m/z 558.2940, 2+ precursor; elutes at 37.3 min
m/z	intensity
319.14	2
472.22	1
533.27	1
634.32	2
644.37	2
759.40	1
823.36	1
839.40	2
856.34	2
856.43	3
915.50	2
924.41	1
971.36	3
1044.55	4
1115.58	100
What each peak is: 644.37 [y6], 759.40 [y7 +D], 915.50 [y8 +R], 1044.55 [y9 +E], 472.22 [b4], 856.43 [b7 +LRD], 839.40 [b7-NH3], 1115.58 [p]
Best match: AERDLRDIGA
Reliability: strong
Modifications: none
Molecular formula: C45H78N16O17
Theoretical neutral mass: 1114.5731 Da
Intensity explained: 89%
Cleavages seen: 5 of 9
Organism: Homo sapiens
Observed mass: 1114.573 Da

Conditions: Biological source: Homo sapiens. The experiment did not involve protease digestion of the sample. Measured on Orbitrap Fusion Lumos.